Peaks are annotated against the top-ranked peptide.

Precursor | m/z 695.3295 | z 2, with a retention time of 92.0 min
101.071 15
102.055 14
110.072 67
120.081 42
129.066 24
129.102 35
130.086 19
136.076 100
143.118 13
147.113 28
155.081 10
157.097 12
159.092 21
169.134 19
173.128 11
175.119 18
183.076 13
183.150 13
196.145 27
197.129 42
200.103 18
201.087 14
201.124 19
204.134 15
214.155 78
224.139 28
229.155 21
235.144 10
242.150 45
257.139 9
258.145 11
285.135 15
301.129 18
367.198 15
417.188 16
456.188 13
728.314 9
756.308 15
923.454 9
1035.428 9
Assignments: 136.08 [imm(Y)], 214.16 [a2], 110.07 [imm(H)], 242.15 [b2], 120.08 [imm(F)], 224.14 [b2-H2O], 159.09 [imm(W)], 301.13 [int YH], 417.19 [y3], 285.14 [int HF], 101.07 [a1], 756.31 [int PWGDYH], 456.19 [int PWGD], 257.14 [int HF-CO], 1035.43 [y8]
Putative IDs:
- QIIPWGDYHFN (35%)
Neutral mass: 1388.644 Da

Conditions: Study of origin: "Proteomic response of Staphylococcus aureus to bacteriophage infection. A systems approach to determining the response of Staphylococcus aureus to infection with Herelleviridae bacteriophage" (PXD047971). Organism of origin: Staphylococcus aureus. Sample conditions: strain: SA191REV (sequence type 239); material: cells; medium: LB. Proteins were subjected to digestion with trypsin. The spectra were recorded on Q Exactive HF.